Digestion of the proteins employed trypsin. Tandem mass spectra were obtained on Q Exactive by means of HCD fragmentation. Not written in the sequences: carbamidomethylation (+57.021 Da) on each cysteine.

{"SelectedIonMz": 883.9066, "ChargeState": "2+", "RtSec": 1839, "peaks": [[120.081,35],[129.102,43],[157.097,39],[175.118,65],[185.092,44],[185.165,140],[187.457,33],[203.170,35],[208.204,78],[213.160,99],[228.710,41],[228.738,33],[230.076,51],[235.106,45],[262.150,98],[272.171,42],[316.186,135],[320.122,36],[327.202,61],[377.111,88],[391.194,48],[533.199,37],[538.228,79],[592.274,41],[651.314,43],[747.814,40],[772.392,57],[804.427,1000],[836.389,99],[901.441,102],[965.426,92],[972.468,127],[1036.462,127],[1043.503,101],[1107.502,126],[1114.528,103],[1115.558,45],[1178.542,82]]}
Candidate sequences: {"VLNDM[Oxidation]AAAENALM[Oxidation]ESR": "99%"}
Mods: oxidation on M5 and oxidation on M13; Theoretical neutral mass: 1765.7975 Da; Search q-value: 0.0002; Neutral mass: 1765.799 Da; Stretches of unproven order: V1-L2, D4-M5, N10-A11
Labelled peaks: 175.12 = y1, 185.17 = a2, 213.16 = b2, 262.15 = y2, 327.20 = b3, 377.11 = NDM[Oxidation] internal, 391.19 = y3, 538.23 = y4, 651.31 = y5, 772.39 = y7-CH4SO, 836.39 = y7, 965.43 = y8, 972.47 = y9-CH4SO, 1036.46 = y9, 1043.50 = y10-CH4SO, 1107.50 = y10, 1178.54 = y11